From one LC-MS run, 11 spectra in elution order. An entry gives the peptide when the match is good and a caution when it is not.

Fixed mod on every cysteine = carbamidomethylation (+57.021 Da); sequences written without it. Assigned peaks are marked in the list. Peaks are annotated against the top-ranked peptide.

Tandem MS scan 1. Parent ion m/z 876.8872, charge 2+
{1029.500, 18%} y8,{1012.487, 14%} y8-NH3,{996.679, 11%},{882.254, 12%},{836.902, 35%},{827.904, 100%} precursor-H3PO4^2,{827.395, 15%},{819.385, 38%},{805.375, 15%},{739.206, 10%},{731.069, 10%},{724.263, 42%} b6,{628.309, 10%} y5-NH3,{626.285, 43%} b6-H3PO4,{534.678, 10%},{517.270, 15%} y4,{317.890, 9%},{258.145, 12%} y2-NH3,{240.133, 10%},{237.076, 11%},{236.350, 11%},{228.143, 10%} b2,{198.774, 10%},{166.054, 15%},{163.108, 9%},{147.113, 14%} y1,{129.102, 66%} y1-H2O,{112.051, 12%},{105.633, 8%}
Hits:
#1 ARS(ph)AEEPWTQNQQK [90%]
Precursor mass error: -1.7 ppm | Protein: DnaJ homolog subfamily C member 1 (DNAJC1, Q96KC8) | Organism: Homo sapiens

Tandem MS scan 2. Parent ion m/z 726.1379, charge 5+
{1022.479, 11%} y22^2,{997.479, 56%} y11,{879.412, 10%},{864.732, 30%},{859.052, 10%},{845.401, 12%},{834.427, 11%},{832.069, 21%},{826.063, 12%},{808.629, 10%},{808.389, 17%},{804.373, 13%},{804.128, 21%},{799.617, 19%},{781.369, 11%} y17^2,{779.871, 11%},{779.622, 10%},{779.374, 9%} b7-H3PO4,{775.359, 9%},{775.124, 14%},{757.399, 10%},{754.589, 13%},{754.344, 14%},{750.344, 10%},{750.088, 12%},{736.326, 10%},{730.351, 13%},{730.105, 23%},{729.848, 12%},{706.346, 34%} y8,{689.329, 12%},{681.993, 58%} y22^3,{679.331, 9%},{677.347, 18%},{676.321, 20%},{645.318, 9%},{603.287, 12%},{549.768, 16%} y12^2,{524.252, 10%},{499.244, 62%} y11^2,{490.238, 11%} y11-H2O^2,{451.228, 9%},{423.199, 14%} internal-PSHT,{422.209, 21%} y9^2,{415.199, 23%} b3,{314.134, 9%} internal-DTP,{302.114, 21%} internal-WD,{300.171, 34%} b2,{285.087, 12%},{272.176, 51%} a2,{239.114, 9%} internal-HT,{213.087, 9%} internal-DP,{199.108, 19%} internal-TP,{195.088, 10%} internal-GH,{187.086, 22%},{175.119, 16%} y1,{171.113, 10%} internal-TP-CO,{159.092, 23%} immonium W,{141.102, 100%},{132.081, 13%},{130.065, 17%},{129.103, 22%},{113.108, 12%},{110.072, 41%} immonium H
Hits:
#1 IWDPT(ph)PSHTPAGAATPGRGDTPGHATPGHGGATSSAR [30%]
#2 IWDPTPSHT(ph)PAGAATPGRGDTPGHATPGHGGATSSAR [25%]
#3 IWDPTPS(ph)HTPAGAATPGRGDTPGHATPGHGGATSSAR [20%]
#4 IWDPTPSHTPAGAAT(ph)PGRGDTPGHATPGHGGATSSAR [15%]
The doubt is over which residue is modified.
Protein: Splicing factor 3B subunit 1 (SF3B1, O75533) | Organism: Homo sapiens

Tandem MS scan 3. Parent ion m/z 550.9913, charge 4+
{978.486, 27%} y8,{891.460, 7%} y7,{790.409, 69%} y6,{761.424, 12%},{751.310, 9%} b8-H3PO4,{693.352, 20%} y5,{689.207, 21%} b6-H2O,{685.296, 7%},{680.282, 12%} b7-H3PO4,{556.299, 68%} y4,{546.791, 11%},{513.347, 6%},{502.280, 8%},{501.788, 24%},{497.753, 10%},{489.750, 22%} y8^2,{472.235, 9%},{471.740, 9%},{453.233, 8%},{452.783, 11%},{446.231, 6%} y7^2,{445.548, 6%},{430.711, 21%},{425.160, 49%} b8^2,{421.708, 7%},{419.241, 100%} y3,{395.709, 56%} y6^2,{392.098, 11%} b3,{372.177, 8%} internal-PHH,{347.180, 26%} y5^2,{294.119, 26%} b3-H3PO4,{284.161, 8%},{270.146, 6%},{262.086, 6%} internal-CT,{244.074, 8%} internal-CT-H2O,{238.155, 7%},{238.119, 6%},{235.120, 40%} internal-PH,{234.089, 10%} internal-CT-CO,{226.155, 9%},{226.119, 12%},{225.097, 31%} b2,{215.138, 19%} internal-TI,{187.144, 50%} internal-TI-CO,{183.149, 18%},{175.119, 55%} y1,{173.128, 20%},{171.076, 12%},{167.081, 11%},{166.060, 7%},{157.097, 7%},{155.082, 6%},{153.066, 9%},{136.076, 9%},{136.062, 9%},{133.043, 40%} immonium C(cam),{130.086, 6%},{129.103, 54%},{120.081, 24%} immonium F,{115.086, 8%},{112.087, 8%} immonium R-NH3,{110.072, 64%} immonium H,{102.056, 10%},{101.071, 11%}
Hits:
#1 SHS(ph)MPSAACTISTPHHPFR [75%]
#2 SHSMPSAACT(ph)ISTPHHPFR [15%]
#3 S(ph)HSMPSAACTISTPHHPFR [5%]
The doubt is over which residue is modified.
Protein: Transcription factor HIVEP3 (HIVEP3, Q5T1R4) | Organism: Homo sapiens

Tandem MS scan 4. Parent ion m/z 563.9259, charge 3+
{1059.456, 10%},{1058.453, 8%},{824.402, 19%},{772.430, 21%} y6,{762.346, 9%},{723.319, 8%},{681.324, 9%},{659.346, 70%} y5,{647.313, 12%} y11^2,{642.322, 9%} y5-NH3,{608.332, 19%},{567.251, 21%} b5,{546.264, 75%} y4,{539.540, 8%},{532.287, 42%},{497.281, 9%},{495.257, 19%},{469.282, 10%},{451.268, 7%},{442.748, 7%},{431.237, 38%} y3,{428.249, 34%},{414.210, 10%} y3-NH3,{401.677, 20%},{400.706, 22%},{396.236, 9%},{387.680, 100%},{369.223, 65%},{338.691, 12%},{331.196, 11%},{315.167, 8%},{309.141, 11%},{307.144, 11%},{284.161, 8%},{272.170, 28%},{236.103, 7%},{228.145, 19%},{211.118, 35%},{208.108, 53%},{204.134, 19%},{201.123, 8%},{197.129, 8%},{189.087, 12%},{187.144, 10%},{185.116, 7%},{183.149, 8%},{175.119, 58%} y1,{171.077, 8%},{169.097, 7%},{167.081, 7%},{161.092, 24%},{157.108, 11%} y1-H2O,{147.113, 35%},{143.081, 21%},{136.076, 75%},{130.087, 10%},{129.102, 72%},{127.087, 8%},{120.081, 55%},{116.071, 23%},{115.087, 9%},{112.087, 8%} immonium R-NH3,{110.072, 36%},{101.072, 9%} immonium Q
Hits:
#1 KTS(ph)AVSS(ph)PLLDQQR [45%]
#2 KT(ph)SAVSS(ph)PLLDQQR [20%]
#3 KTS(ph)AVS(ph)SPLLDQQR [15%]
#4 KT(ph)SAVS(ph)SPLLDQQR [10%]
The doubt is over which residue is modified.
Protein: Zinc finger CCCH domain-containing protein 13 (ZC3H13, Q5T200) | Organism: Homo sapiens

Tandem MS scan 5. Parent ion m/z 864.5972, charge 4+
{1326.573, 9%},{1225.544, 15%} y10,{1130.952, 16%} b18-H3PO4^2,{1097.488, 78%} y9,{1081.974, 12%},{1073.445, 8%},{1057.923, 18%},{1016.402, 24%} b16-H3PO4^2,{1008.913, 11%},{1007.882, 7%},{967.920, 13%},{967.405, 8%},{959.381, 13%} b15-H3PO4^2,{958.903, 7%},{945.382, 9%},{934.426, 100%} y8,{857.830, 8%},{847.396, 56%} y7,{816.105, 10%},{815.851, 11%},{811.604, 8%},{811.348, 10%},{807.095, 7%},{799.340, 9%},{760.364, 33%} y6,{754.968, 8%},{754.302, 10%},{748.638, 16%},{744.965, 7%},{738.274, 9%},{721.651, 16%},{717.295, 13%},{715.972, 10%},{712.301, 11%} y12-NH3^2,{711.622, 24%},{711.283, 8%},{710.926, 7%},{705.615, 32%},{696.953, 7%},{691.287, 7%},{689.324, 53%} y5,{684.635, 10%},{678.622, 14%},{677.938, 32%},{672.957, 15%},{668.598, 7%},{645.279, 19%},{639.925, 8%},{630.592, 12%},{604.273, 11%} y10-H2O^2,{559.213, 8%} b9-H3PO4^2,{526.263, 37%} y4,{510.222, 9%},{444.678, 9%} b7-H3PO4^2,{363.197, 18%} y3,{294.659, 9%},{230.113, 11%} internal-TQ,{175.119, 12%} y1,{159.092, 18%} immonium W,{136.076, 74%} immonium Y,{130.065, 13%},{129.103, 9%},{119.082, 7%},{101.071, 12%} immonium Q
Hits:
#1 RS(ph)RS(ph)HSDNDRPNCSWNTQYSSAYYTSR [40%]
#2 RSRS(ph)HS(ph)DNDRPNCSWNTQYSSAYYTSR [30%]
#3 RS(ph)RSHS(ph)DNDRPNCSWNTQYSSAYYTSR [25%]
The doubt is over which residue is modified.
Protein: Isoform 3 of Serine/arginine-rich splicing factor 10 (SRSF10, O75494-3) | Organism: Homo sapiens

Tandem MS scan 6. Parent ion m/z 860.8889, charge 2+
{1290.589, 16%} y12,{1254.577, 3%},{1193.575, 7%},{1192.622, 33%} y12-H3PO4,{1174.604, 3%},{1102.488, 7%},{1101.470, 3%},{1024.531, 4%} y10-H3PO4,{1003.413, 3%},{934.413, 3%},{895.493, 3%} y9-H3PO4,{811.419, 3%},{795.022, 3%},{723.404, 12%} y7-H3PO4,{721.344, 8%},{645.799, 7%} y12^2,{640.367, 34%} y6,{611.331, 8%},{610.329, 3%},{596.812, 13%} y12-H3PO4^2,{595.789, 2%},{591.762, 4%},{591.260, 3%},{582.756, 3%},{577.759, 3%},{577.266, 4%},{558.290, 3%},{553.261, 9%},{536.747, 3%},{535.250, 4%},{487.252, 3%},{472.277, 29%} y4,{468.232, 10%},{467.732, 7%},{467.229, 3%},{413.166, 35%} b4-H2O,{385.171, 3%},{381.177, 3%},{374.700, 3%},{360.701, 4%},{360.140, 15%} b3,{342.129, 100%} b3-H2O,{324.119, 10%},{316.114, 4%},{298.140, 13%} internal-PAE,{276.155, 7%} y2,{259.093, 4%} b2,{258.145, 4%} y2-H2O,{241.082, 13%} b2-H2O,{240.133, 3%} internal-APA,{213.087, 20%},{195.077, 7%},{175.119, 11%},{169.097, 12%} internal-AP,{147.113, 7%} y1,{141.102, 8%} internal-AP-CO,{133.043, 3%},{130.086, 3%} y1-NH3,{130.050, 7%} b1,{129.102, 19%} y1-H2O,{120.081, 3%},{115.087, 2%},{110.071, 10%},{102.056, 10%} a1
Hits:
#1 (ac)-SETAPAETAT(ph)PAPVEK [95%]
Precursor mass error: +1.6 ppm | Protein: Histone H1.5 (H1-5, P16401) | Organism: Homo sapiens

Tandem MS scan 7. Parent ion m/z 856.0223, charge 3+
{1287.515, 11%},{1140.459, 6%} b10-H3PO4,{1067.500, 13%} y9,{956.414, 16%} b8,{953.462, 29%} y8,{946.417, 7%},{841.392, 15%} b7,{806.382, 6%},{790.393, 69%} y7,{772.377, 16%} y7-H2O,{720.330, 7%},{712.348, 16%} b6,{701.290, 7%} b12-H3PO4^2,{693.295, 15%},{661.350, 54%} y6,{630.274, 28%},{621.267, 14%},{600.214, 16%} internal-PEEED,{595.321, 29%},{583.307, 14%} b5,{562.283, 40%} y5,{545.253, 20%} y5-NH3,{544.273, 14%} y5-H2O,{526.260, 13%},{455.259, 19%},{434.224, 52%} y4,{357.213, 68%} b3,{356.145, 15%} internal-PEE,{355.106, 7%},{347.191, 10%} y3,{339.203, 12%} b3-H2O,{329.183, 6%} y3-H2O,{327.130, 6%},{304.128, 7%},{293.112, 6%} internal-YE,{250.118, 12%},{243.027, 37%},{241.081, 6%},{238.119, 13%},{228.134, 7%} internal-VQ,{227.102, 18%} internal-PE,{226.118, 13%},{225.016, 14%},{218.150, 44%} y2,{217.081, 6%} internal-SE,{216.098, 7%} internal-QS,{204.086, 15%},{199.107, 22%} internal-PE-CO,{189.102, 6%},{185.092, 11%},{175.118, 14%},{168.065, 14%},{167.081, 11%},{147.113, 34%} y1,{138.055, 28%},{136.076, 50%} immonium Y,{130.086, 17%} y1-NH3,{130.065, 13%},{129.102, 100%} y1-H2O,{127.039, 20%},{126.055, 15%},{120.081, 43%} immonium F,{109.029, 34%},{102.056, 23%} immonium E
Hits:
#1 KLDPEEEDDS(ph)FNNYEVQSEAK [99%]
Precursor mass error: +0.7 ppm | Protein: Calcineurin-binding protein cabin-1 (CABIN1, Q9Y6J0) | Organism: Homo sapiens

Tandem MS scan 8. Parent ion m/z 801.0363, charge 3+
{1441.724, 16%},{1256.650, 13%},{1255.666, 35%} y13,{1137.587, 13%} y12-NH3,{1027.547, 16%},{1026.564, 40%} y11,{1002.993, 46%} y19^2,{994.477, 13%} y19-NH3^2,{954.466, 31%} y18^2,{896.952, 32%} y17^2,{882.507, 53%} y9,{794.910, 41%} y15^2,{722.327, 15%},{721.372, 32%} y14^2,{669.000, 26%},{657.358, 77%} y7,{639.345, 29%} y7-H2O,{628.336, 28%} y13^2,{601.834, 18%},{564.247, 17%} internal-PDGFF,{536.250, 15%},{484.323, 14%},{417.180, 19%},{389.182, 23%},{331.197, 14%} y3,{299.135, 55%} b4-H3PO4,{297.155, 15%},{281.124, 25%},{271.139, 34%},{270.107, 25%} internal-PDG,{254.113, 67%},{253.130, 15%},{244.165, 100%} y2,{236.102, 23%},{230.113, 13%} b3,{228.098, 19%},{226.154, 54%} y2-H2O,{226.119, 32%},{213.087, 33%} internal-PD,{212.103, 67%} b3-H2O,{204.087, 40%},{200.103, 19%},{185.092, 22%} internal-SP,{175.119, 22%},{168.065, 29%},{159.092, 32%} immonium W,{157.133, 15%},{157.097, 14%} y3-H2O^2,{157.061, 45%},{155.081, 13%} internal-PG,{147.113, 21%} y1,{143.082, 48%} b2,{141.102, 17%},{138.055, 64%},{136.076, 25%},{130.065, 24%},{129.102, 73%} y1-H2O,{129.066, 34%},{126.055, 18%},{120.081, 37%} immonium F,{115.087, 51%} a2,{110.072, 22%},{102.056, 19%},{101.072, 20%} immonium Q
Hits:
#1 AASS(ph)PDGFFWTQGSPKPGTASPK [85%]
#2 AAS(ph)SPDGFFWTQGSPKPGTASPK [15%]
The doubt is over which residue is modified.
Precursor mass error: +3.5 ppm | Protein: Inactive tyrosine-protein kinase PRAG1 (PRAG1, Q86YV5) | Organism: Homo sapiens

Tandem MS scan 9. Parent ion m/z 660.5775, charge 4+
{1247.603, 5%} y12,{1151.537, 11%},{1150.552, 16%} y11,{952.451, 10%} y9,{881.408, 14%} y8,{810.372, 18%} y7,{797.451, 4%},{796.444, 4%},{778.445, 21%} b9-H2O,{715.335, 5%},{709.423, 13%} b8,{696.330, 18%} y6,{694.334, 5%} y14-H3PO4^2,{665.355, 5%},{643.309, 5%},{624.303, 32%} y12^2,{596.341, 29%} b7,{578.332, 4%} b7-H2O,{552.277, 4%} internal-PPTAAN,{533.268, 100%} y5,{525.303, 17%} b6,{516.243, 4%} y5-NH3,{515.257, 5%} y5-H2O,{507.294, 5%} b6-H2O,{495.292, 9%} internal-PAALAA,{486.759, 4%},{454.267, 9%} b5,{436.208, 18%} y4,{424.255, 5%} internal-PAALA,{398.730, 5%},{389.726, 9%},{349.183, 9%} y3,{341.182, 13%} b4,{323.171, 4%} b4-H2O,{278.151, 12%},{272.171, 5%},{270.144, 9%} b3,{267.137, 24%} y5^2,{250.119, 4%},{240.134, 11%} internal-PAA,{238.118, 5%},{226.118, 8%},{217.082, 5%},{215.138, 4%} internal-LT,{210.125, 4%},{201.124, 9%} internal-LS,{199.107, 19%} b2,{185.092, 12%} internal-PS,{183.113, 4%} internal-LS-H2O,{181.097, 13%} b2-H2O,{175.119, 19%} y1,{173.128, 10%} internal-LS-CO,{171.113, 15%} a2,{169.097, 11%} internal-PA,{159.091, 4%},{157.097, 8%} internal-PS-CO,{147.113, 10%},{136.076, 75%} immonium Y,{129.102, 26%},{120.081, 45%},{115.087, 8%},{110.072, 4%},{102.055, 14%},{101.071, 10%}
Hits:
#1 TPAALAALSLTGSGT(ph)PPTAANYPSSSR [70%]
#2 TPAALAALSLTGS(ph)GTPPTAANYPSSSR [10%]
#3 TPAALAALS(ph)LTGSGTPPTAANYPSSSR [5%]
The doubt is over which residue is modified.
Protein: Serine/arginine repetitive matrix protein 2 (SRRM2, Q9UQ35) | Organism: Homo sapiens

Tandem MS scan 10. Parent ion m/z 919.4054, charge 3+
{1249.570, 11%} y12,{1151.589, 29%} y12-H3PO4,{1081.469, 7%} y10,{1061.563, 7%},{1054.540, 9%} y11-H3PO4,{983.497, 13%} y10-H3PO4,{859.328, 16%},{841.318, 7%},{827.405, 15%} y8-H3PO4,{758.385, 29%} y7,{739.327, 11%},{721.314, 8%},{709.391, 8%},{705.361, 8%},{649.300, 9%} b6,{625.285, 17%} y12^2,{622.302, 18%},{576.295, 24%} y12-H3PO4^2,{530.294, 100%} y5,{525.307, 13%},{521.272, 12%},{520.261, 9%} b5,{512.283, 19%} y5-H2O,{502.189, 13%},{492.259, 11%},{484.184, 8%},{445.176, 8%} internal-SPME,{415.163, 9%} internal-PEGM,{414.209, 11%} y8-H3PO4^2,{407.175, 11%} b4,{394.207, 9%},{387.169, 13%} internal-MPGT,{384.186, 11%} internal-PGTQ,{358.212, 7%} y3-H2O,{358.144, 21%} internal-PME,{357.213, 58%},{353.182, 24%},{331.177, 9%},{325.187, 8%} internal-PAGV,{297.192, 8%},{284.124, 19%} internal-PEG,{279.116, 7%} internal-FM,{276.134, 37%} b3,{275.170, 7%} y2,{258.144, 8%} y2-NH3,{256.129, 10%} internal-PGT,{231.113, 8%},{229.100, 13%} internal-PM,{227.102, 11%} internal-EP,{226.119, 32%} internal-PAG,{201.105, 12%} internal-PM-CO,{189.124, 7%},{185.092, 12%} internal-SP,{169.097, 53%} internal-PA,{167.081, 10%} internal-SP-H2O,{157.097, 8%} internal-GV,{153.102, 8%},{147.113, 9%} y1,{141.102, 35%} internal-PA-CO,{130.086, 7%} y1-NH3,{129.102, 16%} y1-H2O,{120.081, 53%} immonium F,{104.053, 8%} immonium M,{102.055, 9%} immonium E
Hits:
#1 GAFMLEPEGMSPMEPAGVS(ph)PMPGTQK [90%]
Precursor mass error: +6.4 ppm | Protein: Condensin-2 complex subunit H2 (NCAPH2, Q6IBW4) | Organism: Homo sapiens

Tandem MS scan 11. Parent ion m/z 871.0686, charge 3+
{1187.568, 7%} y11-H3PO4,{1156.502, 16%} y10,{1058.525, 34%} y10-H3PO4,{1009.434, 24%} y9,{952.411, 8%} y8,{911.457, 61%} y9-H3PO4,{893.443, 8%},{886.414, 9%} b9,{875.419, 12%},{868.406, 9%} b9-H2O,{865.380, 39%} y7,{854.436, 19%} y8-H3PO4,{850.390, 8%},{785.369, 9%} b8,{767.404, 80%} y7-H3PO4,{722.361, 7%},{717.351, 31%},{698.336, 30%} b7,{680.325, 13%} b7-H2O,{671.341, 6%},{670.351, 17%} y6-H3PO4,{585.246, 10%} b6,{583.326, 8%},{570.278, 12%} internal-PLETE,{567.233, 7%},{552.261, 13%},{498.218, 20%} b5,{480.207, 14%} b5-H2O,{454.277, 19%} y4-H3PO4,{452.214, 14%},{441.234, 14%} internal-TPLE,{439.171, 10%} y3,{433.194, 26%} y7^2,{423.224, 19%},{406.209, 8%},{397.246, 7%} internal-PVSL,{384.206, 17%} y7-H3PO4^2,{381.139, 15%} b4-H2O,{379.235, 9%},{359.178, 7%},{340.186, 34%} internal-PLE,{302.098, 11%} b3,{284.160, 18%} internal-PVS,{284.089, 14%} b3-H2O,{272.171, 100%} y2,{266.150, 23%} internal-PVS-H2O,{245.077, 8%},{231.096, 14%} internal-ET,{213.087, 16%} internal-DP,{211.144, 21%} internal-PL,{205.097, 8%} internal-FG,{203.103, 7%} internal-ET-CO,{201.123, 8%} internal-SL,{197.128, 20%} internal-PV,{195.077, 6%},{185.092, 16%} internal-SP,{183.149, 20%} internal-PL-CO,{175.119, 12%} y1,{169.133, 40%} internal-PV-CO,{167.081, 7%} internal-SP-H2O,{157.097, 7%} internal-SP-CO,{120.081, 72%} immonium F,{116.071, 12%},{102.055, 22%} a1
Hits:
#1 EGDPVSLSTPLETEFGSPSELS(ph)PR [99%]
Precursor mass error: +3.9 ppm | Protein: Telomerase Cajal body protein 1 (WRAP53, Q9BUR4) | Organism: Homo sapiens

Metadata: Material from Homo sapiens was analysed. Phosphoproteomics of human multiple myeloma cell lines to study RAS-related signaling. Here two lines, MM.1S and AMO-1, are profiled in three biological replicates each, label-free. Cells lysed in guanidine HCl, trypsin digested, desalted on C18, phosphopeptides enriched by Fe3+-IMAC; nanoLC 3.5 h gradient on C18, Q Exactive Plus, data-dependent HCD, label-free. Recorded for this sample: health: multiple myeloma; strain: AMO-1; extract: phosphopeptide enrichment (Fe3+-IMAC). Digestion of the proteins employed trypsin. Fragmentation: HCD; instrument: Q Exactive Plus.